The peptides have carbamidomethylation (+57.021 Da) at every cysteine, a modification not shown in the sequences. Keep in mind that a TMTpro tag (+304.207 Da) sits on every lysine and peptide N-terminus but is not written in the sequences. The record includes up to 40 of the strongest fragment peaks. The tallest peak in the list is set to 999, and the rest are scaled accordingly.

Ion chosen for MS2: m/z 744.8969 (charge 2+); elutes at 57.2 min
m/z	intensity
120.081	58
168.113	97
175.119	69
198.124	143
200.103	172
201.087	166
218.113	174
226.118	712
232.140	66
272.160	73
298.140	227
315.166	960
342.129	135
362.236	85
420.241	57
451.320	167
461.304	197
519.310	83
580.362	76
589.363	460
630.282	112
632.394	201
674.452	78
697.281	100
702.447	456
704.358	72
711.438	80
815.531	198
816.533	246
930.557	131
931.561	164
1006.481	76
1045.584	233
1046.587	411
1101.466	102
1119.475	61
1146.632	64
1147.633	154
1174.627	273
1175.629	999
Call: GVQIIDDEPQA
Reliability: confident
Not ruled out: none found
Modified residues: only the fixed ones; Calculated mass: 1487.7792 Da; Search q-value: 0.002; Protein: Ras-related protein Rab-21 (Rab21, P35282); Residues: 202-212; Taxon: Mus musculus; Precursor neutral mass: 1487.779 Da
Annotated peaks: y2 = 218.113, y3 = 315.166, b1 = 362.236, b2 = 461.304, b3 = 589.363, b4 = 702.447, b5 = 815.531, b6 = 930.557, b7 = 1045.584, b8 = 1174.627, y2-H2O = 200.103, y2-NH3 = 201.087, y3-NH3 = 298.140, a4 = 674.452, a8 = 1146.632, int(PQ-CO) = 198.124, int(PQ) = 226.118, int(DEP) = 342.129

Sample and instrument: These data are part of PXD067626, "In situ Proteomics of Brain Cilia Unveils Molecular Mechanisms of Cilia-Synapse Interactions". Sample species: Mus musculus. Experimental condition: extract: streptavidin-enriched biotinylated proteins; fraction: fraction 1. Proteins were cut into peptides with trypsin. Ion dissociation was performed by HCD.